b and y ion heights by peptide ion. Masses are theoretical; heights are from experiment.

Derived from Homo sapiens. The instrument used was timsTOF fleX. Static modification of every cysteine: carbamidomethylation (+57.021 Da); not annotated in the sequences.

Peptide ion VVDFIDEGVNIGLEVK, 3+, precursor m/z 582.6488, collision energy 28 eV
1285.700	72.9 (y12)
1172.616	53.2 (y11)
1088.526	20.7 (b10)
1057.589	27.0 (y10)
974.483	67.6 (b9)
928.546	59.5 (y9)
875.415	57.7 (b8)
871.525	56.7 (y8)
818.393	62.2 (b7)
774.401	53.2 (y14++)
772.456	93.7 (y7)
689.350	85.6 (b6)
658.413	86.5 (y6)
574.324	36.9 (b5)
545.329	100.0 (y5)
488.308	78.4 (y4)
461.239	81.1 (b4)
375.224	78.4 (y3)
314.171	45.0 (b3)

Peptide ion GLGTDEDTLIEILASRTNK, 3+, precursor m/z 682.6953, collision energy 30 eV
1144.668	8.8 (y10)
1031.584	57.0 (y9)
938.487	81.6 (y17++)
909.976	81.6 (y16++)
859.452	74.6 (y15++)
801.938	64.0 (y14++)
789.458	49.1 (y7)
737.417	100.0 (y13++)
688.278	97.4 (b7)
676.374	60.5 (y6)
605.337	22.8 (y5)
573.251	53.5 (b6)
572.838	73.7 (y10++)
329.182	28.1 (b4)

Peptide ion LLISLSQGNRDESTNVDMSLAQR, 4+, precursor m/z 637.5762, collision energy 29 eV
1326.701	17.7 (b12)
1082.632	50.6 (b10)
1061.003	40.6 (y19++)
1033.510	14.7 (y9)
1004.461	40.0 (y18++)
987.483	12.9 (b18++)
921.963	78.2 (b17++)
919.467	60.0 (y8)
896.916	50.0 (y16++)
864.450	34.1 (b16++)
820.398	87.6 (y7)
814.916	44.7 (b15++)
757.894	52.9 (b14++)
707.370	48.2 (b13++)
705.371	100.0 (y6)
663.854	66.5 (b12++)
627.408	24.7 (b6)
574.331	89.4 (y5)
541.819	43.5 (b10++)
540.376	55.3 (b5)
517.258	60.0 (y9++)
487.299	39.4 (y4)
427.292	32.3 (b4)
374.215	64.7 (y3)
353.189	41.2 (y6++)
303.178	43.5 (y2)

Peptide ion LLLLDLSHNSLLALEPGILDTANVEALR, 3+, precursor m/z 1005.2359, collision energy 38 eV
1645.952	30.7 (b15)
1516.910	12.3 (b14)
1368.748	26.2 (y13)
1337.724	41.3 (y25++)
1332.789	15.1 (b12)
1271.695	13.4 (y12)
1263.713	31.8 (b24++)
1219.704	41.3 (b11)
1214.674	28.5 (y11)
1121.638	59.8 (b21++)
1106.620	32.4 (b10)
1101.590	29.6 (y10)
988.506	36.3 (y9)
957.059	41.3 (b18++)
900.517	39.7 (b17++)
873.479	14.0 (y8)
872.006	44.1 (b16++)
841.460	47.5 (y16++)
823.480	64.3 (b15++)
805.941	60.4 (y15++)
772.431	50.8 (y7)
758.958	57.5 (b14++)
749.399	54.7 (y14++)
702.417	100.0 (b13++)
701.394	30.2 (y6)
684.878	51.4 (y13++)
666.898	39.1 (b12++)
636.351	38.5 (y12++)
607.841	29.1 (y11++)
587.351	31.8 (y5)
568.370	33.5 (b5)
510.298	32.4 (b9++)
488.283	40.8 (y4)
359.240	15.6 (y3)

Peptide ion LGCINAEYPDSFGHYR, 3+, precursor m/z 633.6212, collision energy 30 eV
1270.549	47.7 (y10)
1141.506	53.3 (y9)
978.443	27.1 (y8)
921.413	38.3 (b8)
893.386	56.1 (y15++)
881.390	37.4 (y7)
784.860	65.4 (y13++)
766.363	20.6 (y6)
758.350	45.8 (b7)
728.318	93.5 (y12++)
671.297	58.9 (y11++)
635.778	79.4 (y10++)
571.257	72.0 (y9++)
558.270	72.9 (b5)
489.725	99.1 (y8++)
338.182	100.0 (y2)
331.143	71.0 (b3)

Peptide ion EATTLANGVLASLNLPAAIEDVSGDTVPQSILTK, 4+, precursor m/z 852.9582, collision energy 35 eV
1245.668	26.0 (y12)
1158.636	30.9 (y11)
1128.589	45.8 (b12)
1101.615	12.7 (y10)
986.588	27.6 (y9)
971.012	100.0 (y19++)
970.520	69.6 (b10)
885.540	20.4 (y8)
857.436	28.2 (b9)
786.472	68.0 (y7)
730.386	27.6 (y14++)
701.346	35.4 (b7)
689.419	39.2 (y6)
587.304	45.3 (b6)
551.311	53.6 (y10++)
361.245	40.3 (y3)
345.213	47.0 (y6++)

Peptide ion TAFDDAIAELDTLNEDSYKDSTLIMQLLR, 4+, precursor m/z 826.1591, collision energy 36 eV
1480.819	29.1 (y12)
1321.621	8.7 (b24++)
1317.756	18.4 (y11)
1284.647	29.1 (y22++)
1263.574	30.1 (b12)
1208.537	43.7 (b22++)
1189.661	20.4 (y10)
1184.607	64.6 (y20++)
1162.526	16.5 (b11)
1128.065	69.9 (y19++)
1114.498	78.7 (b20++)
1074.634	20.4 (y9)
1070.551	75.7 (y18++)
1047.499	38.8 (b10)
1020.028	22.8 (y17++)
987.602	24.3 (y8)
963.485	88.3 (y16++)
934.415	23.8 (b9)
906.464	29.6 (y15++)
886.554	19.9 (y7)
841.943	39.8 (y14++)
805.373	30.6 (b8)
784.429	34.5 (y13++)
773.470	37.9 (y6)
734.336	59.7 (b7)
660.386	100.0 (y5)
659.382	32.5 (y11++)
621.251	69.9 (b6)
550.214	57.8 (b5)
529.346	74.8 (y4)
494.305	30.6 (y8++)
443.781	41.7 (y7++)
435.187	26.2 (b4)
401.287	53.4 (y3)
387.239	40.3 (y6++)
330.697	41.7 (y5++)
320.160	40.8 (b3)
288.203	32.0 (y2)

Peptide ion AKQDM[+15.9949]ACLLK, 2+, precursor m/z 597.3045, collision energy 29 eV
1047.496	64.8 (b9)
994.470	99.2 (y8)
934.412	35.2 (b8)
866.411	53.1 (y7)
821.328	21.9 (b7)
751.384	58.6 (y6)
661.297	40.6 (b6)
604.349	32.8 (y5)
590.260	27.3 (b5)
533.312	100.0 (y4)
443.225	85.9 (b4)
260.197	30.5 (y2)

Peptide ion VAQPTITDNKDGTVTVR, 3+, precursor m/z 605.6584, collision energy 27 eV
1516.797	4.4 (y14)
1318.696	4.4 (y12)
1104.564	9.9 (y10)
875.495	23.4 (y8)
858.450	100.0 (y16++)
822.931	32.5 (y15++)
758.902	89.7 (y14++)
747.400	26.2 (y7)
710.376	37.3 (y13++)
659.852	33.3 (y12++)
632.373	37.7 (y6)
603.310	27.4 (y11++)
575.351	9.9 (y5)
552.786	20.6 (y10++)
497.272	15.5 (b5)
495.272	29.4 (y9++)
375.235	27.4 (y3)
299.171	18.7 (b3)